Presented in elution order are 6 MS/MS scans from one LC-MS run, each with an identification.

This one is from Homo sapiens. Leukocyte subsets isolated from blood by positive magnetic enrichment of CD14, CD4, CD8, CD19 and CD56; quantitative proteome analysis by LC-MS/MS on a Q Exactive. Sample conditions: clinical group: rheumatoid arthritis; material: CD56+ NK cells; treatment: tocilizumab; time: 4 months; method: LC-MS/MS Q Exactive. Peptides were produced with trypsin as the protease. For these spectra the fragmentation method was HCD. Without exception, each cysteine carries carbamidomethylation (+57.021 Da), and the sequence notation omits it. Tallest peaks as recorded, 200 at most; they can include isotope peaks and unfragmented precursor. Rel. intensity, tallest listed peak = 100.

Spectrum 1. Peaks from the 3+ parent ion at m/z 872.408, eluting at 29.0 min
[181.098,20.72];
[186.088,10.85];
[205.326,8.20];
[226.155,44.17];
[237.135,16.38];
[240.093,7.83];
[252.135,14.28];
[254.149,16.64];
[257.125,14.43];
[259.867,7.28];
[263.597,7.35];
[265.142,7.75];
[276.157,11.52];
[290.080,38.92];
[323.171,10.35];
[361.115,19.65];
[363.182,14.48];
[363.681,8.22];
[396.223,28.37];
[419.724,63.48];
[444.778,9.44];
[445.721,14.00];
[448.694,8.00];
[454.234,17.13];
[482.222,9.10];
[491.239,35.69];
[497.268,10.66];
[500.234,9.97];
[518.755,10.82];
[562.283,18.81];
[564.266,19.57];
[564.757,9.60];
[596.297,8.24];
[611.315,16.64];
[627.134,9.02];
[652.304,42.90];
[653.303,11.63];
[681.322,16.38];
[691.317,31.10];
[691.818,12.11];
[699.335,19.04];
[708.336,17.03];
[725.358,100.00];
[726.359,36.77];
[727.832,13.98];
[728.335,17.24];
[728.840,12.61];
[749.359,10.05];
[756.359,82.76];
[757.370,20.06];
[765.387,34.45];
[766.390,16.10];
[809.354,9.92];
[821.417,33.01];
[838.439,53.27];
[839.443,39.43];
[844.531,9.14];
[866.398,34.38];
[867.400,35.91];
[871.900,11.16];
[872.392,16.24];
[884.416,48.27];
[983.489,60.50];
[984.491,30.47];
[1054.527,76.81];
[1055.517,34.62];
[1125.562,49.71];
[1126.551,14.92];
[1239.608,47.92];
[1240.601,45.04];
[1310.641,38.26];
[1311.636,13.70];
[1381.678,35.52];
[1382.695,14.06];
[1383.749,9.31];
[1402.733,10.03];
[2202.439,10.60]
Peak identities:
- y7, 756.359
- y10, 1054.527
- y9, 983.489
- y11, 1125.562
- y8, 884.416
- y12, 1239.608
- y12 M+1, 1240.601
- y13, 1310.641
- y8-NH3, 867.400
- y4, 491.239
- y14, 1381.678
- precursor-H2O(3+), 866.398
- y9 M+1, 984.491
- int(CEA), 361.115
- y6, 699.335
- y5, 562.283
- y6-H2O, 681.322
- int(AAN), 257.125
- y13 M+1, 1311.636
- y2, 276.157
- y10-H2O(2+), 518.755
Peptide candidates:
* [+43.0058]-M[+15.9949]VAAATNNLCEAANAAVQGHASQEK - probable

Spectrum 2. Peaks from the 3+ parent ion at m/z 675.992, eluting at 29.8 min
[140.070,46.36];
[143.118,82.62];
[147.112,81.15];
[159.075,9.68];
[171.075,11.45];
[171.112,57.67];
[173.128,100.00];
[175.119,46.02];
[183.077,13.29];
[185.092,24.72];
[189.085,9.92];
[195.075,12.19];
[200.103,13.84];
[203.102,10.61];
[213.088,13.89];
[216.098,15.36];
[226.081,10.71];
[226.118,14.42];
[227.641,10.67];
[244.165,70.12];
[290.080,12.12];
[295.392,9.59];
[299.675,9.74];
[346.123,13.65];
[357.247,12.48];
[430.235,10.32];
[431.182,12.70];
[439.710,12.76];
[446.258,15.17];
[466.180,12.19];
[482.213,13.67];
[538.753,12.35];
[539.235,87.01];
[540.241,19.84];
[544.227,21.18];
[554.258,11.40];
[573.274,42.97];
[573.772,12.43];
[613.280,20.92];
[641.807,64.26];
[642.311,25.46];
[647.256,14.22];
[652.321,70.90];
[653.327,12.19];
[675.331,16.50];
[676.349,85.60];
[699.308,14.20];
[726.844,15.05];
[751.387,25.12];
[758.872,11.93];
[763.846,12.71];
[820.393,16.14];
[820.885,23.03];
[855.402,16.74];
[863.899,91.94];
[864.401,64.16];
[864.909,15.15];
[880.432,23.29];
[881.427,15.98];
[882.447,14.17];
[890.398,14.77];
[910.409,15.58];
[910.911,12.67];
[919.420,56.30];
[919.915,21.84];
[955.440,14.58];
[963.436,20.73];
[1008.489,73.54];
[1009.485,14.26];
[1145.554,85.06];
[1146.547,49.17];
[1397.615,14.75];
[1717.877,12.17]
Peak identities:
- y14(2+), 863.899
- y4, 539.235
- b10, 1145.554
- a2, 143.118
- y8, 1008.489
- y5, 652.321
- y10(2+), 641.807
- y14(2+) M+1, 864.401
- b2, 171.112
- y15-NH3(2+), 919.420
- y1, 175.119
- b10(2+), 573.274
- y10(2+) M+1, 642.311
- y6, 751.387
- b8, 880.432
- y15-NH3(2+) M+1, 919.915
- y16(2+), 963.436
- y4 M+1, 540.241
- y14-NH3(2+), 855.402
- y13(2+), 820.393
- b8 M+1, 881.427
- int(QS), 216.098
- y14(2+) M+2, 864.909
- y11, 1397.615
- y8 M+1, 1009.485
- y11(2+), 699.308
- int(AQ), 200.103
- y3, 482.213
- y12(2+), 763.846
- b10(2+) M+1, 573.772
- y5 M+1, 653.327
Peptide candidates:
* VAQSIEDHHQEVIGFCR picked at isotope +1 - probable

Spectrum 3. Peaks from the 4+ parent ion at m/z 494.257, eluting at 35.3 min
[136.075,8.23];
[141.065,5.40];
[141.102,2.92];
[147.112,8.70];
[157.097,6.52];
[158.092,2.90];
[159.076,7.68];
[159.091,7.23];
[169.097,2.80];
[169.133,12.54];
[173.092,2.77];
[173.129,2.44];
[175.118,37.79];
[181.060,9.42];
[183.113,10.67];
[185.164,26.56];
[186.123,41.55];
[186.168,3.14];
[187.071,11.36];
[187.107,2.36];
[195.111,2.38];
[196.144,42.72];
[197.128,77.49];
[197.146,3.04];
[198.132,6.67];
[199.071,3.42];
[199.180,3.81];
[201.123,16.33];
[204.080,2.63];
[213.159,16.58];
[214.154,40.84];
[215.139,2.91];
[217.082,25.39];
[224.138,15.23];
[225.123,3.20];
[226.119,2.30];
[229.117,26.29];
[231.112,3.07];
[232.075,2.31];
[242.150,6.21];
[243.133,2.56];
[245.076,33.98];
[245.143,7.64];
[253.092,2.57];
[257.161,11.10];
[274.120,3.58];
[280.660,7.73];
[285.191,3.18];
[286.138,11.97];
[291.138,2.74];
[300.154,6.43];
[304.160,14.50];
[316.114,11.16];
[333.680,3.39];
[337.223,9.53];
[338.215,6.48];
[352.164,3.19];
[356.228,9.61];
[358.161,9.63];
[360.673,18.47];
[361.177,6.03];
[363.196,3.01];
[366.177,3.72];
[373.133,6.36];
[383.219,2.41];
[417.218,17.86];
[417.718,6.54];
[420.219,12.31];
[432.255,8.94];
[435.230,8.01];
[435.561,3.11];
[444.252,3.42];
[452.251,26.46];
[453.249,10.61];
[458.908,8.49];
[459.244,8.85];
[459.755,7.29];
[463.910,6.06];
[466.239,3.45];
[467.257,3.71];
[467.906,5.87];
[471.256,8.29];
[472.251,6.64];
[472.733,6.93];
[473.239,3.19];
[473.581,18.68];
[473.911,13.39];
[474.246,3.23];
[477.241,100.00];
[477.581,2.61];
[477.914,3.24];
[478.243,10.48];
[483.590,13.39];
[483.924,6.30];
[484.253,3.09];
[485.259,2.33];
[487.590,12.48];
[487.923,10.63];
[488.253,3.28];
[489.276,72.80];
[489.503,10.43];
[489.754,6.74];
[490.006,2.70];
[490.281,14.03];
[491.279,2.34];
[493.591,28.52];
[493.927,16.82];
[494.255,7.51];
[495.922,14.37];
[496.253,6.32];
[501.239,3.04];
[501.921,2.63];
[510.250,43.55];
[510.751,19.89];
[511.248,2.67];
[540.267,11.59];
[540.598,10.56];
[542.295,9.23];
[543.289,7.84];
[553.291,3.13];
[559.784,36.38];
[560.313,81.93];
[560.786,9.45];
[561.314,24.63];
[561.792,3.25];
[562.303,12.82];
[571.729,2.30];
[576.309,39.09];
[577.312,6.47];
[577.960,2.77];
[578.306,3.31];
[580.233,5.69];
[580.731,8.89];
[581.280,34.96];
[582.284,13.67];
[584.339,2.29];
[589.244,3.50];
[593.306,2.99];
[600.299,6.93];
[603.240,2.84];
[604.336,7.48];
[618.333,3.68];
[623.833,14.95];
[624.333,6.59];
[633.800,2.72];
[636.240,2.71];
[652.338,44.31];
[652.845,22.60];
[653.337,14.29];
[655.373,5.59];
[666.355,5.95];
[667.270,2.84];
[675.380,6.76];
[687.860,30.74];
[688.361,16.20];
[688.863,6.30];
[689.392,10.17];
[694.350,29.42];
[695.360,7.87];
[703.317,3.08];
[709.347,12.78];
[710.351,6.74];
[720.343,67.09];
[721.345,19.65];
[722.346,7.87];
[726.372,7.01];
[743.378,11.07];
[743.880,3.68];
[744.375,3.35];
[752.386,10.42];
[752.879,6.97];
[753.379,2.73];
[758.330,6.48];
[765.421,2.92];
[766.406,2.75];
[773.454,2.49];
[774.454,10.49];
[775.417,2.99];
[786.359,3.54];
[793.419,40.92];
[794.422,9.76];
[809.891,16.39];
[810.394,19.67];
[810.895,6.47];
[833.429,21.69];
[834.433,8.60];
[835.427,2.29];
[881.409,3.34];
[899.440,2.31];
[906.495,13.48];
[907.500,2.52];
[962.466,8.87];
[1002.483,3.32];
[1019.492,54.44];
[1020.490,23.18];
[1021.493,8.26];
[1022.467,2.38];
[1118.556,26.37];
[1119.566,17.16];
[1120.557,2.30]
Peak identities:
- y5, 560.313
- y4, 489.276
- y6, 720.343
- y9, 1019.492
- y12(2+), 652.338
- y9(2+), 510.250
- int(GK), 186.123
- a2, 214.154
- y1, 175.118
- y10(2+), 559.784
- int(DE), 245.076
- y13(2+), 687.860
- b4-H2O, 452.251
- y10, 1118.556
- int(LD), 229.117
- int(DE-CO), 217.082
- y5 M+1, 561.314
- y9 M+1, 1020.490
- y12(2+) M+1, 652.845
- y7, 833.429
- y9(2+) M+1, 510.751
- y15(2+) M+1, 810.394
- y6 M+1, 721.345
- y6(2+), 360.673
- y7(2+), 417.218
- y10 M+1, 1119.566
- y15(2+), 809.891
- int(LD-CO), 201.123
- y13(2+) M+1, 688.361
- b2-H2O, 224.138
- y11(2+), 623.833
- y2, 304.160
- b7-H2O, 709.347
- int(VGE), 286.138
- y15(3+), 540.267
- int(GE), 187.071
- int(DEA), 316.114
- int(AGK), 257.161
- y14-H2O(2+), 743.378
- y15(3+) M+1, 540.598
- precursor-H2O(4+), 489.503
- y14(2+), 752.386
- int(LDE), 358.161
- int(AGKV), 356.228
- b3-H2O, 337.223
- y3, 432.255
- y8, 962.466
- y13(3+) M+1, 459.244
- y7 M+1, 834.433
- y13(3+), 458.908
- y9 M+2, 1021.493
- y12(3+), 435.230
- y6 M+2, 722.346
- y5-NH3, 543.289
- y5(2+), 280.660
- int(GE-CO), 159.076
- y4(2+), 245.143
- y8-H2O(2+), 472.733
- b17(3+), 600.299
- precursor-NH3(4+), 489.754
- b7-H2O M+1, 710.351
- y4-NH3, 472.251
- y11(2+) M+1, 624.333
- y7(2+) M+1, 417.718
- int(VG), 157.097
- y15(2+) M+2, 810.895
- int(GEL), 300.154
- int(DEAG), 373.133
- y13(2+) M+2, 688.863
- b2, 242.150
- y6(2+) M+1, 361.177
- b12-H2O(2+), 618.333
- y14-H2O(2+) M+1, 743.880
- int(LC), 274.120
- y14-H2O(2+) M+2, 744.375
- b2-NH3, 225.123
- y6-NH3(2+), 352.164
- y8-H2O(2+) M+1, 473.239
- int(GKV), 285.191
- y12(3+) M+1, 435.561
- y6-NH3, 703.317
- y9-H2O(2+), 501.239
- int(EL-CO), 215.139
- y1-NH3, 158.092
- y16(3+), 577.960
- precursor-NH3(4+) M+1, 490.006
- y9(2+) M+2, 511.248
- int(CA-CO), 204.080
- y14(3+), 501.921
- int(EL), 243.133
- int(CA), 232.075
Peptide candidates:
* QILDEAGKVGELCAGKER picked at isotope +1 - probable

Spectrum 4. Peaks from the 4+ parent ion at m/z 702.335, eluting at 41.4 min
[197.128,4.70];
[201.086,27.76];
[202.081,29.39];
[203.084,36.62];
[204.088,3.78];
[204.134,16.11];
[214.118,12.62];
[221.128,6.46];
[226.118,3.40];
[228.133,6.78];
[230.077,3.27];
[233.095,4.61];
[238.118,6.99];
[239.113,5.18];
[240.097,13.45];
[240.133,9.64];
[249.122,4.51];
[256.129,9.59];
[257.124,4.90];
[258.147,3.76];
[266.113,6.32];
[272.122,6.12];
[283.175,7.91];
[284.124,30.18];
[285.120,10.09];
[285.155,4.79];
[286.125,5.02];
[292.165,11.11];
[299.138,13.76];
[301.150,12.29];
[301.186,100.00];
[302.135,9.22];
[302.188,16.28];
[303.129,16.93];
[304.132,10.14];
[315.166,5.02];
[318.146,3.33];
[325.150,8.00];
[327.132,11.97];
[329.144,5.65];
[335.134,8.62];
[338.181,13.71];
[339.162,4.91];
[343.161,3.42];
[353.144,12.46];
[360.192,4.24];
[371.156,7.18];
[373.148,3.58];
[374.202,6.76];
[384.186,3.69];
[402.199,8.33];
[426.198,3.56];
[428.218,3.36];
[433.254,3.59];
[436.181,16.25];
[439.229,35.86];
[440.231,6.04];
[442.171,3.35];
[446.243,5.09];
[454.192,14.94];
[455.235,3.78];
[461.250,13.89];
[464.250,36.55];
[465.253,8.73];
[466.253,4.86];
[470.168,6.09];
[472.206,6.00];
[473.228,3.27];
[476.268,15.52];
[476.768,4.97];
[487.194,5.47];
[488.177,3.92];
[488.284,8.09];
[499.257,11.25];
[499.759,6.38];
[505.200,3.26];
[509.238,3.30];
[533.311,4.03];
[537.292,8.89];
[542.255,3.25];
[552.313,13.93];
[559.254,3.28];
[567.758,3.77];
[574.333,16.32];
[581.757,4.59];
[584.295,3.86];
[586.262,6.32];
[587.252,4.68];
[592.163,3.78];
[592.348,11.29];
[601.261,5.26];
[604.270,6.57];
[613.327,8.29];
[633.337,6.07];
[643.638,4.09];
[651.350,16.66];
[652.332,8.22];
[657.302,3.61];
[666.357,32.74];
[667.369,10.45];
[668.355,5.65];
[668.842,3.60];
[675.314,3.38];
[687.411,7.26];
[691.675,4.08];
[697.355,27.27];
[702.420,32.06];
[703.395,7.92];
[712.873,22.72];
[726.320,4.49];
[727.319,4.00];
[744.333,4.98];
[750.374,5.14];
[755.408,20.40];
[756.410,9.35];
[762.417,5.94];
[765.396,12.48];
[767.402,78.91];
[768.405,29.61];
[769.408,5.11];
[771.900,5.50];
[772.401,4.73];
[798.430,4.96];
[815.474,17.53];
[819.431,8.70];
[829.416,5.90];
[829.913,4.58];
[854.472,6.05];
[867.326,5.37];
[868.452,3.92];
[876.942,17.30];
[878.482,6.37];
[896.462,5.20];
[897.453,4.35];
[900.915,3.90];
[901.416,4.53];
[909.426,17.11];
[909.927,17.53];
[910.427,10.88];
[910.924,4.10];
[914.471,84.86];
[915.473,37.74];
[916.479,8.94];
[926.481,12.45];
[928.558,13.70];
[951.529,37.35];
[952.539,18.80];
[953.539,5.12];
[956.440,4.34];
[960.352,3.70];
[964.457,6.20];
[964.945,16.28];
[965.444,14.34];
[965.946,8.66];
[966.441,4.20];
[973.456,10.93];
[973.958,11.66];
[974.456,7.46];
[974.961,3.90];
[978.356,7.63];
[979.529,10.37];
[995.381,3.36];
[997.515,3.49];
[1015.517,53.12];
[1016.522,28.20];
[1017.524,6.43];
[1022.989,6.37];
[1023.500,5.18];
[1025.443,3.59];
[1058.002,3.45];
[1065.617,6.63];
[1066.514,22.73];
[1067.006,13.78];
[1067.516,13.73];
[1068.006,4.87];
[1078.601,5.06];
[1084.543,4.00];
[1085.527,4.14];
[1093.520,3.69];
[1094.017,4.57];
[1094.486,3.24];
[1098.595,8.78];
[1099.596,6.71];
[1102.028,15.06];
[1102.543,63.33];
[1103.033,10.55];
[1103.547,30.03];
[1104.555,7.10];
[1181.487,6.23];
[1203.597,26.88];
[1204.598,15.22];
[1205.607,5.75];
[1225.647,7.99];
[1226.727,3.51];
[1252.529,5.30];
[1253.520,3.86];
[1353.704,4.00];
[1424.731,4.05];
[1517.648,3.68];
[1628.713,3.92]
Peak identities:
- y3, 301.186
- y8, 951.529
- b2, 203.084
- y4, 464.250
- y18(2+), 1066.514
- y6, 755.408
- y8 M+1, 952.539
- y15(2+) M+1, 909.927
- y15(2+), 909.426
- int(TSN), 303.129
- int(PVYKY), 651.350
- y3 M+1, 302.188
- y16-NH3(2+), 964.945
- y2, 204.134
- y8(2+), 476.268
- y19(2+), 1102.028
- y16-NH3(2+) M+1, 965.444
- y18(2+) M+1, 1067.006
- y18(2+) M+2, 1067.516
- int(SNV), 301.150
- y16(2+) M+1, 973.958
- y5, 592.348
- y16(2+), 973.456
- y15(2+) M+2, 910.427
- int(TSN-H2O), 285.120
- y6 M+1, 756.410
- y9, 1098.595
- y4 M+1, 465.253
- y16-NH3(2+) M+2, 965.946
- int(TSNV), 402.199
- int(PVYK), 488.284
- y3-H2O, 283.175
- y16(2+) M+2, 974.456
- y9 M+1, 1099.596
- b6, 604.270
- y17(2+), 1022.989
- b6-H2O, 586.262
- y16-H2O(2+), 964.457
- y7, 854.472
- y14(2+), 829.416
- y13(2+), 771.900
- b5-H2O, 487.194
- y8 M+2, 953.539
- int(SVQ), 315.166
- b8-H2O, 744.333
- y8(2+) M+1, 476.768
- y4 M+2, 466.253
- int(NVA), 285.155
- y13(2+) M+1, 772.401
- b6-NH3, 587.252
- y14(2+) M+1, 829.913
- y19-NH3(2+) M+1, 1094.017
- y15-NH3(2+) M+1, 901.416
- int(PVY), 360.192
- y16-NH3(2+) M+3, 966.441
- y15(2+) M+3, 910.924
- b5-NH3, 488.177
- y15-NH3(2+), 900.915
- y16(2+) M+3, 974.961
- b2 M+1, 204.088
- y19-NH3(2+), 1093.520
- b7-H2O, 657.302
- y18-NH3(2+), 1058.002
- b7, 675.314
- int(YPG), 318.146
Peptide candidates:
* AMTSNVASVQCDNSDKFPVYKYPGK - confident

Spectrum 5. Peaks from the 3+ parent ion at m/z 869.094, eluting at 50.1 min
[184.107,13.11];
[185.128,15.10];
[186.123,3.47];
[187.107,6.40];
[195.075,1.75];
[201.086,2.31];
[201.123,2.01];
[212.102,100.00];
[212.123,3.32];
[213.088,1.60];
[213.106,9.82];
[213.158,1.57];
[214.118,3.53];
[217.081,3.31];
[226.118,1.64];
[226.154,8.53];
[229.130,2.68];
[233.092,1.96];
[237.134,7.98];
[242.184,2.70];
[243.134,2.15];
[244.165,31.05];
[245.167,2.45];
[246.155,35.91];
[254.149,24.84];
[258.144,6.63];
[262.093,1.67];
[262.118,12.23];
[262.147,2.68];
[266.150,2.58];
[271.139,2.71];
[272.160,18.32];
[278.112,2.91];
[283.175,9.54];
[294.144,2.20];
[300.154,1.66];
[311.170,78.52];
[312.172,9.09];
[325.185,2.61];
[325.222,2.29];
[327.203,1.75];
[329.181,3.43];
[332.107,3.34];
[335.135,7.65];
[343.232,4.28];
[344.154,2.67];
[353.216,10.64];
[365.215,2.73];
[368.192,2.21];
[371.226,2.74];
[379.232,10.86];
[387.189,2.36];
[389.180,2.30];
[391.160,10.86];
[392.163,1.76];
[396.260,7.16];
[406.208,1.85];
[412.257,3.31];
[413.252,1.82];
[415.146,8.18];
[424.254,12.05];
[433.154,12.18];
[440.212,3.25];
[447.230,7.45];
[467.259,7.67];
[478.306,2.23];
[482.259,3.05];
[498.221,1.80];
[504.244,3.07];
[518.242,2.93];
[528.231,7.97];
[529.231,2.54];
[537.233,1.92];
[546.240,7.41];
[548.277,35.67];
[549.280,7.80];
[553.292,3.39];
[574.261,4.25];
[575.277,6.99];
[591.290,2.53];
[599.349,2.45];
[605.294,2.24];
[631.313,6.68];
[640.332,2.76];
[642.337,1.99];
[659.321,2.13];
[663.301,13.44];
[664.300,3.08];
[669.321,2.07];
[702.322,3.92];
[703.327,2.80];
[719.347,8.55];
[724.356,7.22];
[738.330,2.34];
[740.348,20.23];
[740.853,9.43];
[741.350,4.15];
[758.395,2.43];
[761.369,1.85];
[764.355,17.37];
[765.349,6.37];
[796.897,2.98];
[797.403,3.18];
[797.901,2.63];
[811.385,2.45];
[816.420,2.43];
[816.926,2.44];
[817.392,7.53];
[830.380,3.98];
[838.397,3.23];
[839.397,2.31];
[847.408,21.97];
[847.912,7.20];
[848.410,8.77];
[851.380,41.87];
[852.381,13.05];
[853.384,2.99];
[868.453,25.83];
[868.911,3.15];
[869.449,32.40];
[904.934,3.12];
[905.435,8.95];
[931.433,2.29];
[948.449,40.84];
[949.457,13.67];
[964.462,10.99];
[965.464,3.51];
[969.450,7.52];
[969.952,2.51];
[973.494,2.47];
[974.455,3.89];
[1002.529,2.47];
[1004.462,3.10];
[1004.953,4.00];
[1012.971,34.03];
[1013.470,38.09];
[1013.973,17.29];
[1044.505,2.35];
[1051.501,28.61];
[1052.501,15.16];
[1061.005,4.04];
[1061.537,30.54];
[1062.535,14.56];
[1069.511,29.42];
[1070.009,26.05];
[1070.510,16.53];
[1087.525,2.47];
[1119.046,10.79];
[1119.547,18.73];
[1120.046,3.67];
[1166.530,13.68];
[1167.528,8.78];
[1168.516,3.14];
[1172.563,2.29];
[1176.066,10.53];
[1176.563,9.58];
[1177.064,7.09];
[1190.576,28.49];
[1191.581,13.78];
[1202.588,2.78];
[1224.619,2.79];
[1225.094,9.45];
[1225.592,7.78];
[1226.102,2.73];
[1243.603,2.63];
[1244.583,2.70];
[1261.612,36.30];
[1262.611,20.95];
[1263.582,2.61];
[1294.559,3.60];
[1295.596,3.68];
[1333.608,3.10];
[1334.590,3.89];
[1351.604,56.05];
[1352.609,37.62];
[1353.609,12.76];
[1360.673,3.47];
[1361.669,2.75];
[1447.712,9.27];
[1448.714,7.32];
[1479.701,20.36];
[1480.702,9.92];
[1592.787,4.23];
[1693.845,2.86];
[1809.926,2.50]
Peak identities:
- int(VPN), 311.170
- y13, 1351.604
- y8, 851.380
- y19(2+) M+1, 1013.470
- y13 M+1, 1352.609
- y5, 548.277
- y19(2+), 1012.971
- y20(2+), 1069.511
- y10, 1051.501
- y20(2+) M+1, 1070.009
- b3, 254.149
- y16(2+), 847.408
- y14, 1479.701
- y14(2+), 740.348
- y21(2+) M+1, 1119.547
- y7, 764.355
- y19(2+) M+2, 1013.973
- y20(2+) M+2, 1070.510
- y10 M+1, 1052.501
- y11, 1166.530
- y6, 663.301
- y8 M+1, 852.381
- y13 M+2, 1353.609
- int(SEDT), 433.154
- int(PNVI), 424.254
- y9, 964.462
- y21(2+), 1119.046
- y22(2+), 1176.066
- y14 M+1, 1480.702
- y22(2+) M+1, 1176.563
- y14(2+) M+1, 740.853
- int(VPN) M+1, 312.172
- y17(2+) M+1, 905.435
- y11 M+1, 1167.528
- y16(2+) M+2, 848.410
- a3, 226.154
- y5 M+1, 549.280
- b5, 467.259
- y18(2+), 969.450
- y4, 447.230
- y16(2+) M+1, 847.912
- y22(2+) M+2, 1177.064
- int(TLK), 343.232
- y15, 1592.787
- y14(2+) M+2, 741.350
- y20-NH3(2+), 1061.005
- y13-NH3, 1334.590
- y21(2+) M+2, 1120.046
- y9 M+1, 965.464
- int(SED), 332.107
- y15(2+) M+1, 797.403
- y17(2+), 904.934
- y13-H2O, 1333.608
- y19-NH3(2+), 1004.462
- y6 M+1, 664.300
- y8 M+2, 853.384
- y15(2+), 796.897
- y16, 1693.845
- int(PNVISE), 640.332
- y2, 262.147
- y15(2+) M+2, 797.901
- y18(2+) M+1, 969.952
- int(TLK-H2O), 325.222
- b4, 368.192
- int(NVI), 327.203
Peptide candidates:
* GVPNVISEDTLKGQDSLSTDTGQSR picked at isotope +1 - probable

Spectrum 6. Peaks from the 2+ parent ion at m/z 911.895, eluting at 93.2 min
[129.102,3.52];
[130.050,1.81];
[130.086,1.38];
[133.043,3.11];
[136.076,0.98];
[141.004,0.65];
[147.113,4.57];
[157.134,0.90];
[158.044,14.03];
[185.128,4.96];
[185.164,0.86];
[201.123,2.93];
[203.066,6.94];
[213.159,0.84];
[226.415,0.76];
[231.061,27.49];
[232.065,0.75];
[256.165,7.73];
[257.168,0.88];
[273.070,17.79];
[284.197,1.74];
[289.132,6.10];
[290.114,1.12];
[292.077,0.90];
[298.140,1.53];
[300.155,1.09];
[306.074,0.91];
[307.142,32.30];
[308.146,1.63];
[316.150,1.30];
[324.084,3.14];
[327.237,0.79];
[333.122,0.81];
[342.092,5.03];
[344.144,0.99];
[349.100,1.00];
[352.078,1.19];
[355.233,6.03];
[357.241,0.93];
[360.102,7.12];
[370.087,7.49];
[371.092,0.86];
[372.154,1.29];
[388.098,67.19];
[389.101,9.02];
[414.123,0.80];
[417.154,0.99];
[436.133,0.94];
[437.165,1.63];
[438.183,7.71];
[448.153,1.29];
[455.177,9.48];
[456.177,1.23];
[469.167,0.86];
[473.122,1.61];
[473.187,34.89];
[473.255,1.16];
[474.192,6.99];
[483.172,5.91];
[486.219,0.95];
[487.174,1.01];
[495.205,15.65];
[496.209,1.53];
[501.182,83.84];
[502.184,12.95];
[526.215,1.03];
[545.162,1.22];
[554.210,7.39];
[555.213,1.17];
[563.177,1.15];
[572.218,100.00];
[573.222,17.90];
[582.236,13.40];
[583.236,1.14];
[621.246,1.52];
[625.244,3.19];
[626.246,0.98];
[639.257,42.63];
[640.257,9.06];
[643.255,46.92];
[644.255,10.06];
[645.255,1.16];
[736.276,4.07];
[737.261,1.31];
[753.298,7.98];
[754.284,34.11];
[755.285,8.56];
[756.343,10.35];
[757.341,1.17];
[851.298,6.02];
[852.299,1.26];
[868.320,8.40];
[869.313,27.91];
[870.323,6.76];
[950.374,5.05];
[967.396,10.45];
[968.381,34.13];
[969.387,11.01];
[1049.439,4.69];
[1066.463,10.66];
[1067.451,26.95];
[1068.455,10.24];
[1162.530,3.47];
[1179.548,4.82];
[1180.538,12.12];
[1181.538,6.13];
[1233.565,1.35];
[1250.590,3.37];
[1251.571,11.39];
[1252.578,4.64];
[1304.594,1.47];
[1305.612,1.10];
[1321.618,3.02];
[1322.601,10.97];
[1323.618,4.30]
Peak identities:
- y6, 639.257
- y2, 307.142
- y4, 495.205
- y5, 582.236
- y10, 1066.463
- y9, 967.396
- y6 M+1, 640.257
- y8, 868.320
- y7, 753.298
- int(IAA), 256.165
- y3, 438.183
- y2-H2O, 289.132
- int(AALV), 355.233
- y8-NH3, 851.298
- y9-NH3, 950.374
- y11, 1179.548
- y10-NH3, 1049.439
- y1, 147.113
- y7-NH3, 736.276
- y1-H2O, 129.102
- y11-NH3, 1162.530
- y12, 1250.590
- immonium C(cam), 133.043
- y13, 1321.618
- int(ALV), 284.197
- y2 M+1, 308.146
- y4 M+1, 496.209
- y6-H2O, 621.246
- y13-NH3, 1304.594
- y1-NH3, 130.086
- y12-NH3, 1233.565
- y8-NH3 M+1, 852.299
- y5 M+1, 583.236
- y2-NH3, 290.114
- int(DIA), 300.155
- int(GMC), 349.100
- int(DDI), 344.144
- int(SGMC), 436.133
- int(IAA) M+1, 257.168
- int(GSGM), 333.122
Peptide candidates:
* [+43.0058]-DDDIAALVVDNGSGMCK - confident